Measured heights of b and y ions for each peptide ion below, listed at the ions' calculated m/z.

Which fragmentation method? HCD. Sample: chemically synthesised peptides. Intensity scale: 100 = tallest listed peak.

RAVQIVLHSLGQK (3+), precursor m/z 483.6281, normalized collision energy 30
147.113,44 "y1"
228.140,22 "b4^2"
275.171,5 "y2"
284.682,15 "b5^2"
327.214,9 "b3"
332.193,12 "y3"
334.216,15 "b6^2"
335.188,42 "y6^2"
391.730,20 "y7^2"
441.264,6 "y8^2"
445.277,21 "y4"
455.272,84 "b4"
459.288,32 "b8^2"
502.804,35 "b9^2"
532.309,61 "y5"
559.346,11 "b10^2"
568.357,100 "b5"
587.856,32 "b11^2"
651.886,17 "b12^2"
667.425,62 "b6"
669.368,75 "y6"
780.509,56 "b7"
782.452,60 "y7"
881.520,13 "y8"
917.568,5 "b8"
994.604,3 "y9"

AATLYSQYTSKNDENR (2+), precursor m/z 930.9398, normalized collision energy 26
244.129,44 "b3"
289.162,44 "y2"
357.213,41 "b4"
418.204,37 "y3"
520.277,16 "b5"
533.231,14 "y4"
647.274,47 "y5"
671.305,58 "y11^2"
752.837,69 "y12^2"
775.369,12 "y6"
809.379,41 "y13^2"
859.903,50 "y14^2"
862.401,58 "y7"
895.421,14 "y15^2"
898.430,46 "b8"
963.449,87 "y8"
1126.512,75 "y9"
1254.571,36 "y10"
1341.603,100 "y11"
1504.666,11 "y12"
1572.718,11 "b14"

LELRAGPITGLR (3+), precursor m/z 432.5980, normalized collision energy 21
223.640,3 "y4^2"
243.134,17 "b2"
320.692,5 "b6^2"
328.708,5 "y6^2"
345.224,10 "y3"
369.219,15 "b7^2"
446.272,33 "y4"
470.788,5 "y9^2"
527.330,100 "y10^2"
559.356,7 "y5"
583.356,7 "b5"
591.851,69 "y11^2"
640.378,10 "b6"

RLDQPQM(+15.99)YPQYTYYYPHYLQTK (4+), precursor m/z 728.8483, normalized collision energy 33
147.113,18 "y1"
248.160,12 "y2"
270.192,4 "b2"
305.669,9 "b5^2"
369.698,28 "b6^2"
376.219,9 "y3"
385.219,38 "b3"
395.216,6 "y6^2"
443.216,59 "b7^2"
489.303,13 "y4"
513.278,100 "b4"
524.748,9 "b8^2"
606.806,3 "y9^2"
622.302,22 "y14^3"
652.366,17 "y5"
738.389,37 "b6"
738.862,6 "y11^2"
754.342,3 "b17^3"
789.425,12 "y6"
820.393,12 "y12^2"
885.425,40 "b7"
886.478,73 "y7"
932.949,20 "y14^2"
1014.481,9 "y15^2"
1048.488,19 "b8"
1049.542,27 "y8"
1212.605,15 "y9"
1375.668,11 "y10"
1476.716,12 "y11"
1639.779,8 "y12"

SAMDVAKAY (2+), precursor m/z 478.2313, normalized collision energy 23
159.076,52 "b2"
182.081,22 "y1"
253.118,12 "y2"
276.163,1 "y5^2"
290.117,10 "b3"
352.176,1 "b7^2"
381.213,15 "y3"
387.694,2 "b8^2"
399.197,89 "y7^2"
405.144,22 "b4"
434.715,6 "y8^2"
452.250,50 "y4"
504.212,11 "b5"
551.319,42 "y5"
575.249,7 "b6"
666.346,100 "y6"
703.344,4 "b7"
774.381,20 "b8"
797.386,81 "y7"
868.423,4 "y8"

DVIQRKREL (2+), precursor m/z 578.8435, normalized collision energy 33
215.103,12 "b2"
328.187,5 "b3"
351.224,4 "y5^2"
415.254,5 "y6^2"
448.775,16 "b7^2"
471.796,8 "y7^2"
513.296,23 "b8^2"
521.330,100 "y8^2"
545.341,12 "y4"
740.441,4 "b6"

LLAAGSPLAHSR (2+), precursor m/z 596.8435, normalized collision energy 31
175.119,5 "y1"
227.175,58 "b2"
262.151,7 "y2"
298.213,31 "b3"
340.696,15 "y6^2"
369.250,4 "b4"
384.212,4 "y7^2"
399.210,8 "y3"
412.722,4 "y8^2"
448.241,12 "y9^2"
470.247,9 "y4"
483.759,29 "y10^2"
540.301,11 "y11^2"
583.331,3 "y5"
680.384,62 "y6"
767.416,16 "y7"
824.437,62 "y8"
895.474,50 "y9"
966.512,100 "y10"
1079.596,4 "y11"